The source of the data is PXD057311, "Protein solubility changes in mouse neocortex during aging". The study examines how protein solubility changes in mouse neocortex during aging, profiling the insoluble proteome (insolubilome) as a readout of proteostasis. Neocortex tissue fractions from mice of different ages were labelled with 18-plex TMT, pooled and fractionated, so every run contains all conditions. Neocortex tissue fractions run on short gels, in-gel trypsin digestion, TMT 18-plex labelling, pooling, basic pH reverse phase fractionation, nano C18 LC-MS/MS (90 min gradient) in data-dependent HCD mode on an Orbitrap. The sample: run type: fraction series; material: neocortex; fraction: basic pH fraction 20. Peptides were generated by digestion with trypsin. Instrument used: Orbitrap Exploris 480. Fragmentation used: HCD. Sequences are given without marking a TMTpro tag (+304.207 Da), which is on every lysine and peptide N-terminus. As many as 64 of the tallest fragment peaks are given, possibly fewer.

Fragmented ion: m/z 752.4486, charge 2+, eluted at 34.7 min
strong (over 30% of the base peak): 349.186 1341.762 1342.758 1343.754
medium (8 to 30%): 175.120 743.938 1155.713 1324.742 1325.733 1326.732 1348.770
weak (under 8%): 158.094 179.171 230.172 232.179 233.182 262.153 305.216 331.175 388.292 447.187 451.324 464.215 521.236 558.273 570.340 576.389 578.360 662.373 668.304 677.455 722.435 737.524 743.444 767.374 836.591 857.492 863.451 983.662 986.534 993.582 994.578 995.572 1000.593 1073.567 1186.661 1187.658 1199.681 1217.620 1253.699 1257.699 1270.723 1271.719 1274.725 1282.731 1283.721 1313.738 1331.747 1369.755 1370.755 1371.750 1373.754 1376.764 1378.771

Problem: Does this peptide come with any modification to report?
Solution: The answer is no.

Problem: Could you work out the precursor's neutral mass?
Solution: Using (m/z − 1.00728) × 2, the mass is 1502.883 Da.

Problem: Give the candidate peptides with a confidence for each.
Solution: KVFGDSSR (0.99)

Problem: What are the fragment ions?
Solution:
158.094: y1-NH3
175.120: y1
262.153: y2
305.216: cleaved tag
331.175: y3-H2O
349.186: y3
447.187: y4-NH3
464.215: y4
521.236: y5
578.360: b5²⁺
668.304: y6
737.524: b1
743.444: parent-H2O²⁺
743.938: parent-NH3²⁺
767.374: y7
836.591: b2
983.662: b3
1155.713: b5

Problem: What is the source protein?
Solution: Alpha-internexin (Ina, P46660), residues 17 to 24.

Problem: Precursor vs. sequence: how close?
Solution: The m/z calculates to 752.4424, so the error is +8.3 ppm.

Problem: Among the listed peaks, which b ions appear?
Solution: b1, b2, b3 and b5.

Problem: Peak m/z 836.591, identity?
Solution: The peak at m/z 836.591 belongs to b2, i.e. the first 2 residues (KV), charge 1+.